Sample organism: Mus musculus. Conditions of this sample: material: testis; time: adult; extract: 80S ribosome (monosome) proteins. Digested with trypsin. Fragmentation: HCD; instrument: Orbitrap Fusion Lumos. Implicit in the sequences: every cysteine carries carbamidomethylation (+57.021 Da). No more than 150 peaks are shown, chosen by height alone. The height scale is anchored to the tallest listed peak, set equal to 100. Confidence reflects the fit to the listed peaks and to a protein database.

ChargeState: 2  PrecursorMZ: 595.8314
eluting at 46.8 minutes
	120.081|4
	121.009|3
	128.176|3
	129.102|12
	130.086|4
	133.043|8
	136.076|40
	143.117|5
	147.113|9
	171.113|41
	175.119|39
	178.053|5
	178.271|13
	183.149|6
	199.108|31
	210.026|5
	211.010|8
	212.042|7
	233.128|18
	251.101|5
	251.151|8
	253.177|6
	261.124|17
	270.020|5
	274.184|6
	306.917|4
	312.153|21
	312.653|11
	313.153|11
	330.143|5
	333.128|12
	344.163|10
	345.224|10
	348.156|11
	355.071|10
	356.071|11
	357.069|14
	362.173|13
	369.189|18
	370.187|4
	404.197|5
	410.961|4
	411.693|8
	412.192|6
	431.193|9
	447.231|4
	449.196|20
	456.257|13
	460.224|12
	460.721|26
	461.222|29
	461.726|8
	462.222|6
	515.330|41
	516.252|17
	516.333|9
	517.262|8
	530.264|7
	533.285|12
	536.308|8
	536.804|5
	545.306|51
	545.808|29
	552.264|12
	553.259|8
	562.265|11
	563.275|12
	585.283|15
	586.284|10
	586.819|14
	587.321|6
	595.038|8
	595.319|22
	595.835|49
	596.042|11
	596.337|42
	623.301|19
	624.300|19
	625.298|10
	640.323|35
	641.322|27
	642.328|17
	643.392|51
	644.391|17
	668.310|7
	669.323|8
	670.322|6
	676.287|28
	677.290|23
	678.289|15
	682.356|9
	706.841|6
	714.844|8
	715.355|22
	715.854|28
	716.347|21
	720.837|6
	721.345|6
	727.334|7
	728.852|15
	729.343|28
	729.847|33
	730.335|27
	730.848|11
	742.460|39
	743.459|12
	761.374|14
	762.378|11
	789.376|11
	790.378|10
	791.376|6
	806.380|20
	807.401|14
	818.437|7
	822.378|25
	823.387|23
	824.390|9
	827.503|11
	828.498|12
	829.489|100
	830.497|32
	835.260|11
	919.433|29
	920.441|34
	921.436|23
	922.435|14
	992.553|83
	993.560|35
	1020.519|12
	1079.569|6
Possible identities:
1. TPYSVQGLAVR (99%)
Monoisotopic mass: 1189.6455 Da | Intensity explained: 35% | Bond coverage: 9 of 10 | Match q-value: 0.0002 | Protein: Serine protease 46 (Prss46, Q5M8S2) | Organism: Mus musculus | Stretches of unproven order: G7-L8
Peaks accounted for: 136.076 is imm. Y, 171.113 is a2, 175.119 is y1, 199.108 is b2, 274.184 is y2, 330.143 is internal PYS-H2O, 344.163 is b3-H2O, 345.224 is y3, 348.156 is internal PYS, 362.173 is b3, 431.193 is b4-H2O, 515.330 is y5, 516.333 is y5 iso1, 530.264 is b5-H2O, 536.308 is y10-H2O²⁺, 545.306 is y10²⁺, 545.808 is y10²⁺ iso1, 586.819 is precursor-H2O²⁺, 587.321 is precursor-H2O²⁺ iso1, 643.392 is y6, 644.391 is y6 iso1, 742.460 is y7, 743.459 is y7 iso1, 829.489 is y8, 830.497 is y8 iso1, 992.553 is y9, 993.560 is y9 iso1